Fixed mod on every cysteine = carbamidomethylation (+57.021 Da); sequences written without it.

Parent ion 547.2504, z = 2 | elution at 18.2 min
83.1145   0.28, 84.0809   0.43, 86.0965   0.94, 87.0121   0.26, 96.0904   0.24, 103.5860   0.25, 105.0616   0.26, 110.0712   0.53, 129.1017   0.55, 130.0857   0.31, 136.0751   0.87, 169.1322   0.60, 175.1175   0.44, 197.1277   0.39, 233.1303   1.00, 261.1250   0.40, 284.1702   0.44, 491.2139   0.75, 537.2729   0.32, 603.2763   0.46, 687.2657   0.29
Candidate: M[+15.9949]LTEGFDHK
Confidence: 90%
Modifications: oxidation on M1
Calculated mass: 1092.4910 Da
Explained intensity: 57%
Backbone bonds with an ion: 3 of 8
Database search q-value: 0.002
Source protein: Putative helicase (NITMOv2_3787, A0A0K2GGT4)
Taxon: Nitrospira moscoviensis
Residues whose order the peaks leave open: M1-L2, T3-E4, G5-D7, H8-K9
Fragment matches: [(84.0809, "immonium K-NH3"), (86.0965, "immonium L/I"), (110.0712, "immonium H"), (129.1017, "y1-H2O"), (130.0857, "y1-NH3"), (197.1277, "b2-CH4SO"), (233.1303, "a2"), (261.1250, "b2"), (284.1702, "y2"), (491.2139, "b4")]

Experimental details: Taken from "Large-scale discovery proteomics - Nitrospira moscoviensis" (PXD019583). The sample was sourced from Nitrospira moscoviensis. Sample conditions: run type: fraction series; strain: M-1; genome: NZ_CP011801.1; material: cells; medium: NOB mineral salts medium with nitrite; setting: membrane bioreactor, steady state; extract: soluble protein fraction, high pH reversed-phase fractionated; fraction: high pH fraction 8. Proteolysis: trypsin. Measurements were performed with Q Exactive as the instrument.